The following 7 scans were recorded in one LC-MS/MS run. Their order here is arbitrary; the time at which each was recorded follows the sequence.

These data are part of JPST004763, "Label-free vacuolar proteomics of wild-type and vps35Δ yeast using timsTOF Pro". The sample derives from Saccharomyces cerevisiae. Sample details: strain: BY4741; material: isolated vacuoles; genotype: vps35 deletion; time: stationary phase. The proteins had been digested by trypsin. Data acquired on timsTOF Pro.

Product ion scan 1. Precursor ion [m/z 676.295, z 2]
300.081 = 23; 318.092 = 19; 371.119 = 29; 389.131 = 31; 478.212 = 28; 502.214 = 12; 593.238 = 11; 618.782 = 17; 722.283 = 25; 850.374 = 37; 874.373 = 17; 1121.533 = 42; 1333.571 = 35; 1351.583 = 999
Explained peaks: y(4) = 478.21 | y(5) +D = 593.24 | y(6) +E = 722.28 | y(7) +K = 850.37 | y(10) +SAI = 1121.53 | y(11)^2 +D = 618.78 | b(3) +DDS = 318.09 | b(4) +A = 389.13 | b(5) +I = 502.21 | b(8) +KED = 874.37 | b(3)-18 = 300.08 | b(4)-18 = 371.12 | precursor = 1351.58
Candidate: DDSAIKEDSEDK
Confidence in the match: 0.99
Runners-up: none found
Retention time: 6.6 min

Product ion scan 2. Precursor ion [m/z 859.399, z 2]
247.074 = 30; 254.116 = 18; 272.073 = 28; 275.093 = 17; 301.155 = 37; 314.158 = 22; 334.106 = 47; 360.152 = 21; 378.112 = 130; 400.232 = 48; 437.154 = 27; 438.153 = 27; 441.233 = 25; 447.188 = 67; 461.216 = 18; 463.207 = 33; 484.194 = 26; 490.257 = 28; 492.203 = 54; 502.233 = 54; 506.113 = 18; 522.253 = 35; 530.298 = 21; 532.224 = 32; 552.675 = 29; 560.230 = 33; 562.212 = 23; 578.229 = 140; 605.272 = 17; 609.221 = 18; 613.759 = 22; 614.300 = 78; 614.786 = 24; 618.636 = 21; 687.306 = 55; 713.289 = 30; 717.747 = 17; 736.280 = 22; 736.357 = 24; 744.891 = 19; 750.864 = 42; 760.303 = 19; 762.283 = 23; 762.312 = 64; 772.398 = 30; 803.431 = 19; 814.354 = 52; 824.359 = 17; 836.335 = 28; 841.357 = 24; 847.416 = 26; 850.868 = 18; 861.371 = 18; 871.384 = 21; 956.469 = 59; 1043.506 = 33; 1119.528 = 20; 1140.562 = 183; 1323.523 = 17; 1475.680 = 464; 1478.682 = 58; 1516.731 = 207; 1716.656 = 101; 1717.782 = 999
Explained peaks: y(3) +PQR = 400.23 | y(7) = 772.40 | y(9) +PS = 956.47 | y(10) +S = 1043.51 | y(10)^2 = 522.25 | y(11) +P = 1140.56 | y(12)^2 +S = 614.30 | y(14)^2 +ML = 736.36 | b(2) +MD = 247.07 | b(3) +M = 378.11 | b(5) +LS = 578.23 | b(7) +PS = 762.31 | b(8)-18 = 841.36 | precursor-17^2 = 850.87 | precursor = 1717.78 | internal DMLS = 447.19
Candidate: MDMLSPSPSPSTSPQR
Confidence in the match: 0.99
Runners-up: none found
Retention time: 13.8 min

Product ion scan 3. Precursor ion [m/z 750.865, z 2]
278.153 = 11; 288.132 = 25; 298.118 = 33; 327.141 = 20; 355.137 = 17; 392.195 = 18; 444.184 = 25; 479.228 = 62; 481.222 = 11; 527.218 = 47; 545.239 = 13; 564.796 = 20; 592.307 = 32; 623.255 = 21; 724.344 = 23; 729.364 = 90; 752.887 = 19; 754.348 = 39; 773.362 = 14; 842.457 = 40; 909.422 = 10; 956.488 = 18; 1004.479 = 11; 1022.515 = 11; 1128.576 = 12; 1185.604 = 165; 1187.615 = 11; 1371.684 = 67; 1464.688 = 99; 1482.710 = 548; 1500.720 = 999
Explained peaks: y(2) +MK = 278.15 | y(3) +N = 392.20 | y(4) +S = 479.23 | y(5) +L = 592.31 | y(6) +H = 729.36 | y(7) +L = 842.46 | y(8) +N = 956.49 | y(10) +AT = 1128.58 | y(10)^2 = 564.80 | y(11) +G = 1185.60 | y(12) +W = 1371.68 | b(4) = 444.18 | b(5) +T = 545.24 | b(8) +NLH = 909.42 | b(9) +L = 1022.52 | b(2)-18 = 298.12 | b(3)-18 = 355.14 | b(5)-18 = 527.22 | b(7)-18 = 754.35 | b(9)-18 = 1004.48 | a(2) = 288.13 | precursor = 1500.72
Candidate: EWGATNLHLSNMK
Confidence in the match: 0.99
Runners-up: none found
Retention time: 15.1 min

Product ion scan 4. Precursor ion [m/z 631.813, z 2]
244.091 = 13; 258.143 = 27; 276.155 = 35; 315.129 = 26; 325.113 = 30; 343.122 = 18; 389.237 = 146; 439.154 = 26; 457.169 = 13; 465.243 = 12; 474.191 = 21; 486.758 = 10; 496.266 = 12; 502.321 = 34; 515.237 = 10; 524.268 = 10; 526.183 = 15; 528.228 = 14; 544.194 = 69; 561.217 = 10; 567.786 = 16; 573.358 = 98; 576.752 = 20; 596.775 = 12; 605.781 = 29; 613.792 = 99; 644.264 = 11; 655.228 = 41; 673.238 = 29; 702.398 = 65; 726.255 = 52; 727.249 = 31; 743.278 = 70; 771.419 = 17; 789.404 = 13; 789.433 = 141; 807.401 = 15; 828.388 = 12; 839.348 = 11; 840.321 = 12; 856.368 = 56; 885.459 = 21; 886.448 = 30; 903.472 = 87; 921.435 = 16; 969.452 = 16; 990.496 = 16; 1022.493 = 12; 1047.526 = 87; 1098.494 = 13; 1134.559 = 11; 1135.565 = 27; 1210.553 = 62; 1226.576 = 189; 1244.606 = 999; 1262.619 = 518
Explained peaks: y(2) +EK = 276.16 | y(3) +L = 389.24 | y(4) +I = 502.32 | y(5) +A = 573.36 | y(6) +E = 702.40 | y(7) +S = 789.43 | y(8) +N = 903.47 | y(9) +S = 990.50 | y(10) +G = 1047.53 | y(10)^2 = 524.27 | y(11) +S = 1134.56 | y(11)^2 = 567.79 | b(5) = 474.19 | b(6) +S = 561.22 | y(2)-18 = 258.14 | y(7)-18 = 771.42 | y(8)-18 = 885.46 | y(8)-17 = 886.45 | y(9)-18^2 = 486.76 | b(4)-17 = 343.12 | b(5)-17 = 457.17 | b(6)-17 = 544.19 | b(7)-17 = 673.24 | b(9)-18 = 856.37 | b(10)-18 = 969.45 | b(11)-18 = 1098.49 | precursor = 1262.62
Candidate: QSGSNSEAILEK
Confidence in the match: 0.99
Runners-up: none found
Retention time: 9.9 min

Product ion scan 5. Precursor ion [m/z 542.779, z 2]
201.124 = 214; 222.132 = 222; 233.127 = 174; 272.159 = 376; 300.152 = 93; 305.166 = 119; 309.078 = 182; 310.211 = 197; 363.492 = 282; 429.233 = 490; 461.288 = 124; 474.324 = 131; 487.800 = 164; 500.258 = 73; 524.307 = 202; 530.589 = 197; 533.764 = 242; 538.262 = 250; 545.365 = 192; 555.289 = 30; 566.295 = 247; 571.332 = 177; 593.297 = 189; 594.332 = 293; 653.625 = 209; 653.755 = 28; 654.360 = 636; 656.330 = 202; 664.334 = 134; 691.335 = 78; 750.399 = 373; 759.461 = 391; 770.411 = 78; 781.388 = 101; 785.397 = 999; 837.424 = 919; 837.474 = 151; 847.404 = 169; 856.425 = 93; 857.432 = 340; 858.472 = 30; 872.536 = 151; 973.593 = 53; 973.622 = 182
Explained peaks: y(4) = 555.29 | y(5) +V = 654.36 | y(6) +M = 785.40 | y(7) +A = 856.43 | b(3) +DLA = 300.15 | y(4)-17 = 538.26 | a(2) = 201.12 | a(3) = 272.16 | precursor-18^2 = 533.76
Candidate: DLAMVFNFK
Confidence in the match: 0.99
Runners-up: none found
Retention time: 23.0 min

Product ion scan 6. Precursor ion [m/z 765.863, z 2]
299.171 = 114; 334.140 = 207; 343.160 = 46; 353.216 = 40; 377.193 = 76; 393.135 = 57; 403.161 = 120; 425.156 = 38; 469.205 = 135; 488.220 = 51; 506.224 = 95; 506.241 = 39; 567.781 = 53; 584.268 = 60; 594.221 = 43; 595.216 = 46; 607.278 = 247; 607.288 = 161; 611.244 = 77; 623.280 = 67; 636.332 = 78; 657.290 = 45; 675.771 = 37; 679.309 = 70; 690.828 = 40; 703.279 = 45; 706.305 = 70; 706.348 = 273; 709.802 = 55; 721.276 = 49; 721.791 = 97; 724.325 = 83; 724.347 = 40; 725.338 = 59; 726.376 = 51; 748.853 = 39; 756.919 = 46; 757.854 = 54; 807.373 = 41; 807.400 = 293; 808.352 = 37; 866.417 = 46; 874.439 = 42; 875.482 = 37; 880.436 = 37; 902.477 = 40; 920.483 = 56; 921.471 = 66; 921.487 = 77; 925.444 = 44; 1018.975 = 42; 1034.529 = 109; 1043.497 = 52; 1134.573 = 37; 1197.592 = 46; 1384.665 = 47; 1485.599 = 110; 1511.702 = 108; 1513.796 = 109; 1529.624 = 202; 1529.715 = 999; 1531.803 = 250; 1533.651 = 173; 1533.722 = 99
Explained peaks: y(3) +AMR = 377.19 | y(4) +E = 506.24 | y(5) +T = 607.29 | y(6) +V = 706.35 | y(7) +T = 807.40 | y(8) +L = 920.48 | y(9) +N = 1034.53 | y(10) +Y = 1197.59 | b(3) +FAD = 334.14 | b(5) +YN = 611.24 | b(6) +L = 724.33 | y(4)-18 = 488.22 | y(8)-18 = 902.48 | b(5)-17 = 594.22 | b(7)-18 = 807.37 | b(7)-17 = 808.35 | internal DYNL = 506.22
Candidate: FADYNLTVTEAMR
Confidence in the match: 0.99
Runners-up: none found
Retention time: 17.8 min

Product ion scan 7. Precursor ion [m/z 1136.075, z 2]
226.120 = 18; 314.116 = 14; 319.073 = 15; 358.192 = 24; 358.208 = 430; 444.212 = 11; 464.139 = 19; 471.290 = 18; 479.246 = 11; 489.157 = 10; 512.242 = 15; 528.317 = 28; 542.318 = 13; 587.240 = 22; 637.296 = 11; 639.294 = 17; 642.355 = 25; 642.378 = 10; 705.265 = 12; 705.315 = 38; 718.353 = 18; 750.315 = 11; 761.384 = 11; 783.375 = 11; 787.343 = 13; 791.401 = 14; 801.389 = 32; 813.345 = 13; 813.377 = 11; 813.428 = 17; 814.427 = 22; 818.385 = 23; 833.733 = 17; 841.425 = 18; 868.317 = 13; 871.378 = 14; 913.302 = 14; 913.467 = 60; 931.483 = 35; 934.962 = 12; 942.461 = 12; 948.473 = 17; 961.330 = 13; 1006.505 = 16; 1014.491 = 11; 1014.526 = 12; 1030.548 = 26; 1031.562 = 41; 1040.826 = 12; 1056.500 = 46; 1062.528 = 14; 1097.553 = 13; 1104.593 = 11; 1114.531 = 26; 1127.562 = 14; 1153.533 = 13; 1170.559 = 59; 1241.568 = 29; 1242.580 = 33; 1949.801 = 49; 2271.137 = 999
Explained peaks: y(3) +PNK = 358.21 | y(4) +I = 471.29 | y(5) +G = 528.32 | y(6) +N = 642.36 | y(8) +GN = 813.43 | y(9) +E = 942.46 | y(11) +GG = 1056.50 | y(13) +GG = 1170.56 | y(14) +A = 1241.57 | y(22)^2 = 1062.53 | b(6) = 705.32 | b(7) +L = 818.39 | b(8) +L = 931.48 | b(9) +V = 1030.55 | y(13)-17 = 1153.53 | y(16)-18^2 = 718.35 | b(5)-17 = 587.24 | b(8)-18 = 913.47 | precursor-17^2 = 1127.56 | precursor = 2271.14 | y(14) M+1 = 1242.58
Candidate: FLNNDTLLVAGGGGEGNNGIPNK
Confidence in the match: 0.99
Runners-up: none found
Retention time: 18.1 min